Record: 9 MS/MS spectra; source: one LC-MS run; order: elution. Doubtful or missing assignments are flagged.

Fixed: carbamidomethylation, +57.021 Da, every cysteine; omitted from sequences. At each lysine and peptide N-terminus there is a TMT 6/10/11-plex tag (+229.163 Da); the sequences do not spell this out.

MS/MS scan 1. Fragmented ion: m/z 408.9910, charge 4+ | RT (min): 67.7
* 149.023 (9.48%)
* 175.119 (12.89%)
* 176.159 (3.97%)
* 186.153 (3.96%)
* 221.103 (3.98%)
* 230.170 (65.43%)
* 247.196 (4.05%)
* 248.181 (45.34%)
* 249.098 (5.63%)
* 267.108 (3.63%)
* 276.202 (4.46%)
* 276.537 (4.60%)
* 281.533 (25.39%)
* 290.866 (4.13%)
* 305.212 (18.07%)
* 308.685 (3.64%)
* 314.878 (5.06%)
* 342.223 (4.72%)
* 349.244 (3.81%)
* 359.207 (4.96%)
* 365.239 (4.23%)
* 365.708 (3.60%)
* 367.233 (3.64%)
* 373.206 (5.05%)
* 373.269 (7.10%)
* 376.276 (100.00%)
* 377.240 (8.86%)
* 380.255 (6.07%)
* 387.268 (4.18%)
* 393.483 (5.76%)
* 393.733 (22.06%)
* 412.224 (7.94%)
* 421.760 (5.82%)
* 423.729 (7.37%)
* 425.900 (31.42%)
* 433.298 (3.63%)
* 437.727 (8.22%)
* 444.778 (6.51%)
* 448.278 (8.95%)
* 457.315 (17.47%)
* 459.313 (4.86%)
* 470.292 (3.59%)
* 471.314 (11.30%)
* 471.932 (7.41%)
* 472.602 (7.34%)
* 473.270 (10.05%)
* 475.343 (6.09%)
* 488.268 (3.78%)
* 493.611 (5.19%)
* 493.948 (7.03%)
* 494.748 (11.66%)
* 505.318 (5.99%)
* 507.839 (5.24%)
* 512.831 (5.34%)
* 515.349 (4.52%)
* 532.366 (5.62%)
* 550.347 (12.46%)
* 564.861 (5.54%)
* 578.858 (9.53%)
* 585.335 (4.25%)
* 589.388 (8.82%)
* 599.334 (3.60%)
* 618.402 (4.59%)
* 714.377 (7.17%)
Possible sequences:
1. RTEEENLRK - 99%
Modifications: only the fixed ones
Bond coverage: 5 of 8
Source protein: Cellular tumor antigen p53 (TP53, P04637)
Taxon: Homo sapiens
Ion assignments:
ion	m/z
intact tag	230.170
b3(2+)	308.685
b4(2+)	373.206
y1	376.276
y4(2+)	380.255
b5(2+)	437.727
y5(2+)	444.778
b2-17	470.292
b6(2+)	494.748
y2-17	515.349
b3-17	599.334

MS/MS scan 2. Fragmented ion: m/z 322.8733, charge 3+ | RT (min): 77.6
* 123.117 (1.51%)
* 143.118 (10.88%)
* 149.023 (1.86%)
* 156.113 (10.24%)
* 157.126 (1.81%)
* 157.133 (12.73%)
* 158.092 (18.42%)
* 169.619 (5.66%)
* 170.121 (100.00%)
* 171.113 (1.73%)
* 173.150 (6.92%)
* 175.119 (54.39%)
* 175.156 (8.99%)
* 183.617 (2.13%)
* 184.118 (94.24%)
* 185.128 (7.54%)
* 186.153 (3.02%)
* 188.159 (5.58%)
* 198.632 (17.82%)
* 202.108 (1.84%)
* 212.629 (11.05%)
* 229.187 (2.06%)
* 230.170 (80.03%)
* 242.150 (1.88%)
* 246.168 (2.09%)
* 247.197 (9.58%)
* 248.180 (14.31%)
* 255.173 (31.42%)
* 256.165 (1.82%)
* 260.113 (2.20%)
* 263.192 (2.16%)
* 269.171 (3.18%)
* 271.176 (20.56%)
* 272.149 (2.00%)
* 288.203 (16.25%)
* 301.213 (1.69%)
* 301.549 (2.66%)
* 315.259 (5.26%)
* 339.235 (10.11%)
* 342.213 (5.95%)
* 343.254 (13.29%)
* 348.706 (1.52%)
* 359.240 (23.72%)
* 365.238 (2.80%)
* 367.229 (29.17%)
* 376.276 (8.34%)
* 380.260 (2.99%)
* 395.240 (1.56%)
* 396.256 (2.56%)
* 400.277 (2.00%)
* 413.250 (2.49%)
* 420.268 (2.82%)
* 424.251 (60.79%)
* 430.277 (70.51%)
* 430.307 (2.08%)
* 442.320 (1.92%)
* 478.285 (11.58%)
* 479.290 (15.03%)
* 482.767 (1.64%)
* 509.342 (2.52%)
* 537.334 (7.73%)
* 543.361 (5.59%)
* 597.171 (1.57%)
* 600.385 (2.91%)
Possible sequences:
1. HGLAALR - 50%
2. HGIAAIR - 50%
The sequence fits with Ile and with Leu.
Ion assignments (best match):
ion	m/z
internal GL-28	143.118
internal LA-28	157.133
y1-17	158.092
internal GL	171.113
y1	175.119
b1(2+)	184.118
internal LA	185.128
b2(2+)	212.629
intact tag	230.170
internal GLA	242.150
internal LAA	256.165
b3(2+)	269.171
y2-17	271.176
y2	288.203
a1	339.235
y3-17	342.213
y3	359.240
b1	367.229
a2	396.256
y4-17	413.250
b2	424.251
y4	430.277
a3	509.342
b3	537.334
y5	543.361
y6	600.385

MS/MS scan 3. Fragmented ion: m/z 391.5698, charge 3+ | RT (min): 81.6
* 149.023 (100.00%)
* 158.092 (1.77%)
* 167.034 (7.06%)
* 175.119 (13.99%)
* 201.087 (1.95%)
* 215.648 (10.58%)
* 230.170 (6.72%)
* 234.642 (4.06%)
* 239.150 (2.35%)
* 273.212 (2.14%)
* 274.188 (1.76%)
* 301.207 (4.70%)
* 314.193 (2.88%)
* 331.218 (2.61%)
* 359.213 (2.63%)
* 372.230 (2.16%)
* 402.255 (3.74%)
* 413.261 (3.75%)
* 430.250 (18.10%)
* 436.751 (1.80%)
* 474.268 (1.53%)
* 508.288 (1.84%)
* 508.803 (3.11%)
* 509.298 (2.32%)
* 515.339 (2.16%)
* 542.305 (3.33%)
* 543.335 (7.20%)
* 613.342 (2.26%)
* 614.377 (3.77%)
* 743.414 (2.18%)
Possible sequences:
1. AELAEVRR - 99%
Modifications: only the fixed ones
Bond coverage: 7 of 7
Source protein: Tyrosine-protein phosphatase non-receptor type 23 (PTPN23, Q9H3S7)
Taxon: Homo sapiens
Ion assignments:
ion	m/z
y1-17	158.092
y1	175.119
y3(2+)	215.648
intact tag	230.170
a1	273.212
b1	301.207
y2-17	314.193
y2	331.218
y6(2+)	372.230
a2	402.255
y3-17	413.261
b2	430.250
y7(2+)	436.751
a3	515.339
y4-17	542.305
b3	543.335
y5-17	613.342
b4	614.377
b5	743.414

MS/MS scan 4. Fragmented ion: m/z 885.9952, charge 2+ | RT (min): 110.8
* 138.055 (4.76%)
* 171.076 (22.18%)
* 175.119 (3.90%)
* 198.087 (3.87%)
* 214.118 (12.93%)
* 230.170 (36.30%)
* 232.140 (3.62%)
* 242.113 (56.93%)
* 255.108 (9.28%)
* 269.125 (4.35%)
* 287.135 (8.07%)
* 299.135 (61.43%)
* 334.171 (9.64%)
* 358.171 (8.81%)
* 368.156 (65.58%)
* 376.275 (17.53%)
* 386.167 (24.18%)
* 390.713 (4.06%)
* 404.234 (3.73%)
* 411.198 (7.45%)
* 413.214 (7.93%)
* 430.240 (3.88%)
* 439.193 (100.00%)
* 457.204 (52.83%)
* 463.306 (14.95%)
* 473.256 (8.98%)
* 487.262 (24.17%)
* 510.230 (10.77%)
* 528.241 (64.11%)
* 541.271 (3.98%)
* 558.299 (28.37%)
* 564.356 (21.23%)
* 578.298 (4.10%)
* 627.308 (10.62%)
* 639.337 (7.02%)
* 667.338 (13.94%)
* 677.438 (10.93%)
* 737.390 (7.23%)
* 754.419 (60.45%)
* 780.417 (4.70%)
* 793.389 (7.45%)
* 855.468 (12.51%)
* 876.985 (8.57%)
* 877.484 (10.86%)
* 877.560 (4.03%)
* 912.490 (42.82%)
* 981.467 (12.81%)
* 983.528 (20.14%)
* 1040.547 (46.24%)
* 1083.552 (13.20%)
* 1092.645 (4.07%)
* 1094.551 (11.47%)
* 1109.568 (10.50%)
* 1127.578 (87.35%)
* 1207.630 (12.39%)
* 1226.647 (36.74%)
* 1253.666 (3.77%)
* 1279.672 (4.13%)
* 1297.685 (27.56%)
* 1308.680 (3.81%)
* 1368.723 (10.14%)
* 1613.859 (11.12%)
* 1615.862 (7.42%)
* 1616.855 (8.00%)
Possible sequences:
1. SSSSTNTSLLTSK - 90%
Modifications: only the fixed ones
Bond coverage: 10 of 12
Source protein: CDKN2A-interacting protein (CDKN2AIP, Q9NXV6)
Taxon: Homo sapiens
Ion assignments:
ion	m/z
intact tag	230.170
y1	376.275
b2	404.234
y2	463.306
b3-18	473.256
y3	564.356
b4	578.298
y4	677.438
b6	793.389
prec-18(2+)	876.985
prec-17(2+)	877.484
y6	877.560
b8	981.467
y8	1092.645
b9	1094.551
b10	1207.630
b11	1308.680

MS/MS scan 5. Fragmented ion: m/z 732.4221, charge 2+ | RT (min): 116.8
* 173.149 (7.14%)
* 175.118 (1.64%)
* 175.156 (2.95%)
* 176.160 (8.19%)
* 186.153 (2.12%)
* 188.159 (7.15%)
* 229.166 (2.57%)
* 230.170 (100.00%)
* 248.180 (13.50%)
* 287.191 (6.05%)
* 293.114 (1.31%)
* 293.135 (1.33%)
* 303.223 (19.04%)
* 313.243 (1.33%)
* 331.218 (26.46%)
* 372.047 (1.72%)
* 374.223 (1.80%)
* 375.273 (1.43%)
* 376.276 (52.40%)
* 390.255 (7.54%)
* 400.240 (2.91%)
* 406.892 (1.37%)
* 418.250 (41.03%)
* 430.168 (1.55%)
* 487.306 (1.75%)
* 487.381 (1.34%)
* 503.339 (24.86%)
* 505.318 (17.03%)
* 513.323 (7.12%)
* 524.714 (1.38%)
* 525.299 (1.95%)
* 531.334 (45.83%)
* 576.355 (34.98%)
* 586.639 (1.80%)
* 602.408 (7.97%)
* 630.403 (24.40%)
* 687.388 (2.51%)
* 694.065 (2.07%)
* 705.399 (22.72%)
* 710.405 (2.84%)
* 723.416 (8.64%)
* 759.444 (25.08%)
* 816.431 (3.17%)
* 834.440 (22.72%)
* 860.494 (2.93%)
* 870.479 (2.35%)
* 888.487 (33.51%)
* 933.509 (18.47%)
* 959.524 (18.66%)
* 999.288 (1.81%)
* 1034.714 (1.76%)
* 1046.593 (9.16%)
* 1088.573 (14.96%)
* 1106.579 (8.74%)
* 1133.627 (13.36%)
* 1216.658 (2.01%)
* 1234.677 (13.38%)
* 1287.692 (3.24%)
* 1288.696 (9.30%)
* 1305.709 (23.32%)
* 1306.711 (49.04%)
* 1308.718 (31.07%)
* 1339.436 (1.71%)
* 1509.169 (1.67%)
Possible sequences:
1. TSLVEEAEK - 99%
Modifications: only the fixed ones
Bond coverage: 8 of 8
Source protein: Laminin subunit alpha-3 (LAMA3, Q16787)
Taxon: Homo sapiens
Ion assignments:
ion	m/z
intact tag	230.170
a1	303.223
b1	331.218
y1	376.276
a2	390.255
b2-18	400.240
b2	418.250
y2-18	487.306
a3	503.339
y2	505.318
b3-18	513.323
b3	531.334
y3	576.355
a4	602.408
b4	630.403
y4-18	687.388
y4	705.399
prec-18(2+)	723.416
b5	759.444
y5-18	816.431
y5	834.440
a6	860.494
b6-18	870.479
b6	888.487
y6	933.509
b7	959.524
y7	1046.593
b8	1088.573
y8	1133.627

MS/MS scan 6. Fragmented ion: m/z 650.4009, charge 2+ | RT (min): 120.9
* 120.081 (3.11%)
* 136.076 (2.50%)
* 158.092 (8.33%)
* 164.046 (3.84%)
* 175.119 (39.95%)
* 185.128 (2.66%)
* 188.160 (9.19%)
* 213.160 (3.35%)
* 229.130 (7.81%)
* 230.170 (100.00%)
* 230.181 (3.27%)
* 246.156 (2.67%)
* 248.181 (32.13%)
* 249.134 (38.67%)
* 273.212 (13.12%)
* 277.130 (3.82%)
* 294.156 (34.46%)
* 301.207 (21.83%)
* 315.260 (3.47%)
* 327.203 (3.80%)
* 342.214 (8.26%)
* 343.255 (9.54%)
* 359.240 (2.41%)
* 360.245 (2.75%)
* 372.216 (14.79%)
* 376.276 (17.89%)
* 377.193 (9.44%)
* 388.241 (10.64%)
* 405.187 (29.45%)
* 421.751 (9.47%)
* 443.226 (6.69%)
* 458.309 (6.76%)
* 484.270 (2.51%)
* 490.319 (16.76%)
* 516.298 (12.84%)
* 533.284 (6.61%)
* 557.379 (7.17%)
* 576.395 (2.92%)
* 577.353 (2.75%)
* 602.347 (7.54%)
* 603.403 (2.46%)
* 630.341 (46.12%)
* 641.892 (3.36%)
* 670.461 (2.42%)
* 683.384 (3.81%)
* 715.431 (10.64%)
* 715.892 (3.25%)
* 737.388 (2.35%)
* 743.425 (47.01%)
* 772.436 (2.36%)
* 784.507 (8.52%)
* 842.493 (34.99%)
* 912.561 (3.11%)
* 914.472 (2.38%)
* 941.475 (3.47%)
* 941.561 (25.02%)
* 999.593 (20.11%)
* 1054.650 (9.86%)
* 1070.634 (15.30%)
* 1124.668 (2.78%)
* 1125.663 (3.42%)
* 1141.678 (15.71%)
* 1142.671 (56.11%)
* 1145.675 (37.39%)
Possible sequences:
1. ASQNLVVLAR - 99%
Modifications: only the fixed ones
Bond coverage: 9 of 9
Source protein: Protein unc-45 homolog A (UNC45A, Q9H3U1)
Taxon: Homo sapiens
Ion assignments:
ion	m/z
y1-17	158.092
y1	175.119
y2-17	229.130
intact tag	230.170
y2	246.156
a1	273.212
b1	301.207
internal NLV	327.203
y3-17	342.214
y3	359.240
a2	360.245
b2	388.241
internal SQNL	443.226
y4	458.309
b3	516.298
y5	557.379
a4	602.347
b4	630.341
prec-17(2+)	641.892
y6	670.461
a5	715.431
b5	743.425
y7	784.507
b6	842.493
y8	912.561
b7	941.561
y9	999.593
b8	1054.650

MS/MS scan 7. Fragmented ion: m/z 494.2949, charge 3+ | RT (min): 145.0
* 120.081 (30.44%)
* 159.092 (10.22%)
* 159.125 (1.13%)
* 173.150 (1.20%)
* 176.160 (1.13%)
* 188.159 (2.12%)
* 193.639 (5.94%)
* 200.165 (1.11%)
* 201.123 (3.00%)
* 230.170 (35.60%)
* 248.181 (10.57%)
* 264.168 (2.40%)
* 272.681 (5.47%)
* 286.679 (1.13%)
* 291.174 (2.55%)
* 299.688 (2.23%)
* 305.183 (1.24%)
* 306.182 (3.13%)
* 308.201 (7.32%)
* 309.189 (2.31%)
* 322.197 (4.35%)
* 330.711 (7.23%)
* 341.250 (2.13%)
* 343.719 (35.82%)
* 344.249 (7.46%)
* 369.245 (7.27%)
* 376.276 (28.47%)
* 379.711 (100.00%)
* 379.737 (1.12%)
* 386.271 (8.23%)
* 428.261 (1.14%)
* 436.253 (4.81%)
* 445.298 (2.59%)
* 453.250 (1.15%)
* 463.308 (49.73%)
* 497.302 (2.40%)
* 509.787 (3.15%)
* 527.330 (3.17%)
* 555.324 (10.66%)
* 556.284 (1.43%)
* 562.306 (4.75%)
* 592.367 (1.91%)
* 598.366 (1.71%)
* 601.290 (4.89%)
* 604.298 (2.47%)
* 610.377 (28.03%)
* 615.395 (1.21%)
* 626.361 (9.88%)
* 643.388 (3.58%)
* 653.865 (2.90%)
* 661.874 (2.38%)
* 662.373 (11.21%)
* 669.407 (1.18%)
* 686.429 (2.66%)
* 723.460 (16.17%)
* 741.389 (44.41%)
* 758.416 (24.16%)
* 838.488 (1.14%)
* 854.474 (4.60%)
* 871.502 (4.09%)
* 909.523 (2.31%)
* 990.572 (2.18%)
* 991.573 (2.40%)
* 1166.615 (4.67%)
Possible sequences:
1. RWADIFSK - 99%
Modifications: only the fixed ones
Bond coverage: 7 of 7
Source protein: Phospholipase B-like 1 (PLBD1, Q6P4A8)
Taxon: Homo sapiens
Ion assignments:
ion	m/z
F immonium	120.081
W immonium	159.092
b1(2+)	193.639
intact tag	230.170
b2(2+)	286.679
b3(2+)	322.197
y1	376.276
b4(2+)	379.711
b1	386.271
b5(2+)	436.253
y2-18	445.298
y2	463.308
b6(2+)	509.787
b2-17	555.324
y3-18	592.367
y3	610.377
a3	615.395
b3-17	626.361
b3	643.388
y4	723.460
b4-17	741.389
b4	758.416
y5	838.488
b5-17	854.474
b5	871.502
y6	909.523

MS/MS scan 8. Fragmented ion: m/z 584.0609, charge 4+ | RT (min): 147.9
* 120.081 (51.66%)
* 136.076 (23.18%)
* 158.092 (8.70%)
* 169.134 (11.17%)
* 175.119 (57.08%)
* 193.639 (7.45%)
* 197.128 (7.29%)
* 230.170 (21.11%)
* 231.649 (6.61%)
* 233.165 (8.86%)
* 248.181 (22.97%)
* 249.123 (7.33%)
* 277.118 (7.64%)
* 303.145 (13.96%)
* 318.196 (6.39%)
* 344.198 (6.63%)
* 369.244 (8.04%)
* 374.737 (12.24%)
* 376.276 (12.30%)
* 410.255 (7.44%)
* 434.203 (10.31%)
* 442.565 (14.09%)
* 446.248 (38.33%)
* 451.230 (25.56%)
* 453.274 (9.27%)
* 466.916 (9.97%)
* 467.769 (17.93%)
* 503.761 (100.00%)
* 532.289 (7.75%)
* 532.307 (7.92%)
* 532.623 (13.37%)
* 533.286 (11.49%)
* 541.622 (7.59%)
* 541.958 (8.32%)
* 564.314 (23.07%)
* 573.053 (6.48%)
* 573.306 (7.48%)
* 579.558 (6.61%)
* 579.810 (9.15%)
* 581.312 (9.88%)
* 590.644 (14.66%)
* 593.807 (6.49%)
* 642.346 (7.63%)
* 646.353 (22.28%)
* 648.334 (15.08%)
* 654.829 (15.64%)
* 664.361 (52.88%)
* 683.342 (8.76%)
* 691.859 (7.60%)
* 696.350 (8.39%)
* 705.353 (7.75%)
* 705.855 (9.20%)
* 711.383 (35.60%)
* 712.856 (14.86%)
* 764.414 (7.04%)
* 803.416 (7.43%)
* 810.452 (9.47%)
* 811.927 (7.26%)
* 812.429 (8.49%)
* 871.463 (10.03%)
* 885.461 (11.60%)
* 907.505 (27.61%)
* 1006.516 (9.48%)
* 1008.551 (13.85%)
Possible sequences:
1. RYNLDDYRTPVFIFER - 99%
Modifications: only the fixed ones
Bond coverage: 10 of 15
Source protein: E3 ubiquitin-protein ligase UBR4 (UBR4, Q5T4S7)
Taxon: Homo sapiens
Ion assignments:
ion	m/z
F immonium	120.081
Y immonium	136.076
y1-17	158.092
internal PV-28	169.134
y1	175.119
b1(2+)	193.639
internal PV	197.128
intact tag	230.170
internal FE-28	249.123
internal FE	277.118
internal PVF	344.198
y3-17	434.203
b8(3+)	442.565
b5(2+)	446.248
y3	451.230
b6(2+)	503.761
b2-17	532.307
b11(3+)	541.622
b11(3+) iso1	541.958
y4	564.314
prec-18(4+)	579.558
prec-17(4+)	579.810
b12(3+)	590.644
b3-17	646.353
b8-17(2+)	654.829
y10(2+)	664.361
b9-17(2+)	705.353
b9-17(2+) iso1	705.855
y5	711.383
b11-17(2+)	803.416
y6	810.452
b11(2+)	811.927
b11(2+) iso1	812.429
b12(2+)	885.461
y7	907.505
b6	1006.516
y8	1008.551

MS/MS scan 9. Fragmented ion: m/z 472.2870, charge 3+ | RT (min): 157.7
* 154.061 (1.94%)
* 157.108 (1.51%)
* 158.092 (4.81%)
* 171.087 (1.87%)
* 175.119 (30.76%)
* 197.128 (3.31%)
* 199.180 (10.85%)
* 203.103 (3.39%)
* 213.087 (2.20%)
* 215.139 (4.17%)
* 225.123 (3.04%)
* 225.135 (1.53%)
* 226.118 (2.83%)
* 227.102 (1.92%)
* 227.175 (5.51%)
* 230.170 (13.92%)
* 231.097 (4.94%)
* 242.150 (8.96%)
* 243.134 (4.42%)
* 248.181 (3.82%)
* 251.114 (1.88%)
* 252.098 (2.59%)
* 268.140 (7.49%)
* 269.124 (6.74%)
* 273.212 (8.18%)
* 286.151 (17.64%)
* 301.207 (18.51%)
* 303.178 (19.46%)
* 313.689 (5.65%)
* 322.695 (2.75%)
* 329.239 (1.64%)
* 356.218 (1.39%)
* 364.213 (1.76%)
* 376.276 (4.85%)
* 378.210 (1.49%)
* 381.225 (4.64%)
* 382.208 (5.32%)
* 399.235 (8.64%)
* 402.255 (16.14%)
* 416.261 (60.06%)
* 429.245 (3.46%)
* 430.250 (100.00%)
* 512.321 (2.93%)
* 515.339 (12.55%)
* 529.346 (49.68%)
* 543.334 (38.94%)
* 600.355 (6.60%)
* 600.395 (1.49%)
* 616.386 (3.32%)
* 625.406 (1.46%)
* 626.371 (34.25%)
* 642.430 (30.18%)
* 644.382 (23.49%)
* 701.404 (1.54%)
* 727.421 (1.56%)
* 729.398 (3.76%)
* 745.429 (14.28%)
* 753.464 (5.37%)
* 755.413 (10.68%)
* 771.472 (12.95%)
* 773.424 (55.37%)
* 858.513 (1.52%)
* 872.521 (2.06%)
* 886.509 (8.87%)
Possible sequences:
1. AEITELILQR - 99%
Modifications: only the fixed ones
Bond coverage: 9 of 9
Source protein: Transmembrane protein with metallophosphoesterase domain (TMPPE, Q6ZT21)
Taxon: Homo sapiens
Ion assignments:
ion	m/z
y1-18	157.108
y1-17	158.092
y1	175.119
internal IT-18	197.128
internal LI-28	199.180
internal TE-28	203.103
internal TE-18	213.087
internal IT	215.139
internal EI-18	225.123
internal LI	227.175
intact tag	230.170
internal TE	231.097
internal LQ	242.150
internal EI	243.134
a1	273.212
y2-17	286.151
b1	301.207
y2	303.178
internal ELI	356.218
y3-17	399.235
a2	402.255
y3	416.261
b2	430.250
y4-17	512.321
a3	515.339
y4	529.346
b3	543.334
a4	616.386
y5-17	625.406
b4-18	626.371
y5	642.430
b4	644.382
a5	745.429
y6-18	753.464
b5-18	755.413
y6	771.472
b5	773.424
a6	858.513
y7	872.521
b6	886.509

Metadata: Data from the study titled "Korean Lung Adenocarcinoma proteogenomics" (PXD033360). Derived from Homo sapiens. Experimental condition: material: lung tissue; clinical group: never-smoker lung adenocarcinoma without EGFR or ALK alteration; extract: tryptic peptides, high-pH reversed-phase fraction, global proteome; fraction: 3. The protease here was trypsin. Spectra were acquired by HCD fragmentation; the instrument was Q Exactive.